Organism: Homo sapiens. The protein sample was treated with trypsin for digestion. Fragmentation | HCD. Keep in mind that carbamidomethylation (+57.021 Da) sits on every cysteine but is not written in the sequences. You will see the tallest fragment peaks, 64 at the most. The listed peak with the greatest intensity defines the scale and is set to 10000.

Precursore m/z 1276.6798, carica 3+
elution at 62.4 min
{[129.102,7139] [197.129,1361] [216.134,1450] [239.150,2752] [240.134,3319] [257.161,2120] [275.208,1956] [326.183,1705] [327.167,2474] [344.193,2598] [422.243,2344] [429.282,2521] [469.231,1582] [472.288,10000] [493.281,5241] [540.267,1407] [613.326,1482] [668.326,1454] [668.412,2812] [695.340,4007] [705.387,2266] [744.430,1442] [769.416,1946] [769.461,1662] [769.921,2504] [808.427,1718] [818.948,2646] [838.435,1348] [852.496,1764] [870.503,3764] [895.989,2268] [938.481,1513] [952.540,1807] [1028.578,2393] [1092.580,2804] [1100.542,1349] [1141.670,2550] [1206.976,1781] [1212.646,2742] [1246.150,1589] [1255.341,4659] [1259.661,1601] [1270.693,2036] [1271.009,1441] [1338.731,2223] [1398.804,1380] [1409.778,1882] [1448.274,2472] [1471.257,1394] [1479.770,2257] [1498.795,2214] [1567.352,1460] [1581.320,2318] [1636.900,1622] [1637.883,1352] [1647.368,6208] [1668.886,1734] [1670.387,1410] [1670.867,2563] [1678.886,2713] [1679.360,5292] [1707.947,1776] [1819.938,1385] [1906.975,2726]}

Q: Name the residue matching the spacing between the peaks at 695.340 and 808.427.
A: It works out to 113.087, which fits leucine or isoleucine (L/I) (residue mass 113.084).

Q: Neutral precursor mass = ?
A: The neutral mass is 3827.018 Da, from (m/z − 1.00728) × 3.

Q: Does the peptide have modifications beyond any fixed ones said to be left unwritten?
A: Yes (oxidation on M34).

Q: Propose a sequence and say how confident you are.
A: KQSKPVTTPEEIAQVATISANGDKEIGNIISDAM(+15.99)KK
Reliability: 99%

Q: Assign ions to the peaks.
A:
| m/z | ion |
|---|---|
| 275.21 | y_2 |
| 422.24 | y_3 |
| 493.28 | y_4 |
| 695.34 | y_6 |
| 808.43 | y_7 |
| 1092.58 | y_10 |
| 1819.94 | y_17 |
| 1906.98 | y_18 |
| 1479.77 | y_28++ |
| 1678.89 | y_32++ |
| 257.16 | b_2 |
| 344.19 | b_3 |
| 472.29 | b_4 |
| 668.41 | b_6 |
| 769.46 | b_7 |
| 870.50 | b_8 |
| 613.33 | b_11++ |
| 1338.73 | b_12 |
| 1409.78 | b_13 |
| 705.39 | b_13++ |
| 769.42 | b_14++ |
| 1636.90 | b_15 |
| 818.95 | b_15++ |
| 1707.95 | b_16 |
| 1567.35 | b_30++ |
| 129.10 | y_1-H2O |
| 429.28 | y_4-CH4SO |
| 744.43 | y_7-CH4SO |
| 1028.58 | y_10-CH4SO |
| 1398.80 | y_13-CH4SO |
| 1471.26 | y_28-NH3++ |
| 239.15 | b_2-H2O |
| 240.13 | b_2-NH3 |
| 326.18 | b_3-H2O |
| 327.17 | b_3-NH3 |
| 852.50 | b_8-H2O |
| 895.99 | b_17-H2O++ |
| 952.54 | b_18-H2O++ |
| 1255.34 | prec-CH4SO+++ |
| 1270.69 | prec-H2O+++ |
| 1271.01 | prec-NH3+++ |
| 197.13 | int PV |
| 216.13 | int SK |
| 469.23 | int PEEI |
| 540.27 | int PEEIA |
| 668.33 | int PEEIAQ |
| 769.92 | b_14++ isotope |

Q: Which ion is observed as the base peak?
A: The peak at m/z 472.288 comes from b_4, that is, the first 4 residues (KQSK), charge 1+.

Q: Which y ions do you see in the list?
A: y2, y3, y4, y6, y7, y10, y17, y18, y28 and y32.